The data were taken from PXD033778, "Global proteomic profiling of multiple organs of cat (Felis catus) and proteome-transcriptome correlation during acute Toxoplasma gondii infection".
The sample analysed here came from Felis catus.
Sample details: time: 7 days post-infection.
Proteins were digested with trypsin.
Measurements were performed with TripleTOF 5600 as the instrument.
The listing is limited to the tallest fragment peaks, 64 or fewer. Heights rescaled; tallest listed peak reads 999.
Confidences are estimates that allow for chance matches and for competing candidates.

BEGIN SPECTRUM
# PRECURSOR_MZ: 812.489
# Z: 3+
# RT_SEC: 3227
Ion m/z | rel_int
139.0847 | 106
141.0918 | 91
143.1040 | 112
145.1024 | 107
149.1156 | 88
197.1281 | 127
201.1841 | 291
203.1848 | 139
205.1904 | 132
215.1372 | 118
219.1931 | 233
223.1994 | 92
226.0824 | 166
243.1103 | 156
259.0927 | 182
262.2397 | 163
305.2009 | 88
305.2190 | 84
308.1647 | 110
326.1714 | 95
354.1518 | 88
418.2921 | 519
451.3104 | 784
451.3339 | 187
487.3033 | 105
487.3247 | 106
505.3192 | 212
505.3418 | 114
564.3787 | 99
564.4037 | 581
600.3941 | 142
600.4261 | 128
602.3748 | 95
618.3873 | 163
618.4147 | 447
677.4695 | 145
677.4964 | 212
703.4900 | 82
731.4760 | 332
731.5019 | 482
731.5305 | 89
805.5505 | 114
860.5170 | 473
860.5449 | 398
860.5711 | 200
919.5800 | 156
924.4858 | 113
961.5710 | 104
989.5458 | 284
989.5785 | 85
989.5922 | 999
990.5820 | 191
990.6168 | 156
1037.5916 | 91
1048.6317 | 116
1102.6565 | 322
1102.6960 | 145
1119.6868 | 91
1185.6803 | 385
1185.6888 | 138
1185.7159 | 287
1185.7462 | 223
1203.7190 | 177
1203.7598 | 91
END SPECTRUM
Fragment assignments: y1 +K(itraq8) at 451.3104; y2 +L at 564.4037; y3 +L at 677.4964; y4 +Q at 805.5505; y5 +N at 919.5800; y6 +E at 1048.6317; y7 +A at 1119.6868; b1 +(itraq8)-L at 418.2921; b2 +S at 505.3192; b3 +L at 618.4147; b4 +L at 731.5019; b5 +E at 860.5449; b6 +E at 989.5785; b7 +L at 1102.6565; b8 +T at 1203.7190; b2-H2O at 487.3247; b3-H2O at 600.3941; b8-H2O at 1185.7159
Best candidate: (itraq8)-LSLLEELTLAENQLLK(itraq8)
ID confidence: high, 99%
Calculated monoisotopic mass: 2434.4508 Da
Share of listed intensity explained: 40%
Bonds covered: 15 of 15
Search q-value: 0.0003
Source protein: Mimecan (OGN, A0ABI7X2D5)
Residues: 166-181
Neutral mass: 2434.445 Da
Stretches of unproven order: none